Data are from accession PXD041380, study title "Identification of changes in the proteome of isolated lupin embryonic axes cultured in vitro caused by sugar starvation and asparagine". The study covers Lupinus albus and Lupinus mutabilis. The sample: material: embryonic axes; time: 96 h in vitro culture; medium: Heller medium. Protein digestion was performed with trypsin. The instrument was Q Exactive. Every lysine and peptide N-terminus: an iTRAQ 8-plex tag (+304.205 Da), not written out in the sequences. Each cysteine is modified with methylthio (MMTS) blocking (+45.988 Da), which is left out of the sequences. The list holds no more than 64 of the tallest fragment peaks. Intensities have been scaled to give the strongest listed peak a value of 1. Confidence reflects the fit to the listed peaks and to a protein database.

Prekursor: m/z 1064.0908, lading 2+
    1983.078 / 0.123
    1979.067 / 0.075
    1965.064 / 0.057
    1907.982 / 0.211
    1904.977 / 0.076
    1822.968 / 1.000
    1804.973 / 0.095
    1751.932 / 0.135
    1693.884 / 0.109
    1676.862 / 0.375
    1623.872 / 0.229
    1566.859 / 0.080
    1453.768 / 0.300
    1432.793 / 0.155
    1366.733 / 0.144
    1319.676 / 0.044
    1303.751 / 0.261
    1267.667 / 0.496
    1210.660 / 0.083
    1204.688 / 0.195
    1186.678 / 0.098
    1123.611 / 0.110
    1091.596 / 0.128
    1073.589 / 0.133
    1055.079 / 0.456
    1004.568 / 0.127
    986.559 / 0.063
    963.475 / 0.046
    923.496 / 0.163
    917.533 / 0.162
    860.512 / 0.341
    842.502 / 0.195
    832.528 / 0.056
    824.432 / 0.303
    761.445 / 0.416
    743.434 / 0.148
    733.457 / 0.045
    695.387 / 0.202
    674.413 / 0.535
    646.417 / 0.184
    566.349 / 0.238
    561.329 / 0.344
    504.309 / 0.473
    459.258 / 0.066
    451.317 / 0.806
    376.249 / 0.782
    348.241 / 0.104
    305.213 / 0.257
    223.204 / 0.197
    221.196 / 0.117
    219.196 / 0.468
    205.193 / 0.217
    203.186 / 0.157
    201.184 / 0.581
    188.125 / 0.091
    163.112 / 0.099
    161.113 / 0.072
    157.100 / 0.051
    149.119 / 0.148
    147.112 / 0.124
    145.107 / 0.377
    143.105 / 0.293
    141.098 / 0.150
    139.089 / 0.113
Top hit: AQGISVGSSLVEEDK
Confidence in the match: low
Also possible: AQGLSVGSSLVEEDK (low)
I/L variants: identical fragment masses.
Precursor neutral mass: 2126.167 Da
Peaks accounted for (top candidate): 451.317: y1, 376.249: b1, 674.413: b4, 1267.667: y9, 504.309: b2, 1055.079: precursor-H2O++, 761.445: b5, 1676.862: b14, 561.329: b3, 860.512: b6, 824.432: y4, 1453.768: y11, 1303.751: b11, 305.213: whole tag, 566.349: y2, 1623.872: y13, 695.387: y3, 842.502: b6-H2O, 1204.688: b10, 646.417: a4, 923.496: y5, 917.533: b7, 1432.793: b12, 743.434: b5-H2O, 1366.733: y10, 1751.932: y14, 1073.589: b9-H2O, 1091.596: b9, 1004.568: b8, 1123.611: y7, 1186.678: b10-H2O, 1566.859: y12, 986.559: b8-H2O